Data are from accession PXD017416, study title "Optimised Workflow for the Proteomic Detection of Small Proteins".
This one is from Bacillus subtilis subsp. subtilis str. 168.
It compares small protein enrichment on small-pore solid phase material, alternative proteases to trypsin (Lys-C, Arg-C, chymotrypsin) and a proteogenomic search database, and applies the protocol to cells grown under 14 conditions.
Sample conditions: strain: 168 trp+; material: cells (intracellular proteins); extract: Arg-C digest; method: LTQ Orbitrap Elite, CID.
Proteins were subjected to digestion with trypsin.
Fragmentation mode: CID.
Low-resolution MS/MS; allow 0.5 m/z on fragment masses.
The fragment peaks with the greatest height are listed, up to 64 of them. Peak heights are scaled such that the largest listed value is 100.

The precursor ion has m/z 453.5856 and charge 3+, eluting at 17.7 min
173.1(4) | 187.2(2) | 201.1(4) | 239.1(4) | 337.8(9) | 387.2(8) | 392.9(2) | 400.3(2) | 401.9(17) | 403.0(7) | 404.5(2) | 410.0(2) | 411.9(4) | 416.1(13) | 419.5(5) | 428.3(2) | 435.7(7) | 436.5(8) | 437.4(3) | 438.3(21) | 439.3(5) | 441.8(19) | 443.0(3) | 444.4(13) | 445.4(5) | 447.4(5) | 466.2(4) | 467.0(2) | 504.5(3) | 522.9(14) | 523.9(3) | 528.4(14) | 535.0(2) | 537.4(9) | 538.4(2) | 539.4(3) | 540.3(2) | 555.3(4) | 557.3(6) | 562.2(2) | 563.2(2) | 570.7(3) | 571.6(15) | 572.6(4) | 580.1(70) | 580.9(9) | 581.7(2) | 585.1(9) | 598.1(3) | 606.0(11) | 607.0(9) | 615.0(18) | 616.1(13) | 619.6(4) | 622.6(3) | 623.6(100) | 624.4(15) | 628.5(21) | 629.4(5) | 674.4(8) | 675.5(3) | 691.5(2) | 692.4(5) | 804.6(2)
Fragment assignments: 201.1 [b2]; 337.8 [y6^2]; 387.2 [y10^3]; 401.9 [y7^2]; 416.1 [y11^3]; 428.3 [b4]; 438.3 [y4]; 439.3 [y4 isotope]; 522.9 [y9^2]; 537.4 [y5]; 538.4 [y5 isotope]; 539.4 [b5-H2O]; 557.3 [b5]; 580.1 [y10^2]; 623.6 [y11^2]; 674.4 [y6]; 675.5 [y6 isotope]
Match: LSNLEKHVFGSK
Confidence: firm
Formula: C61H99N17O18; Mass error: -0.3 ppm; Share of listed intensity explained: 51%; Cleavages seen: 8 of 11; Source protein: Cell cycle protein GpsB (gpsB, P0CI74); Protein positions: 84-95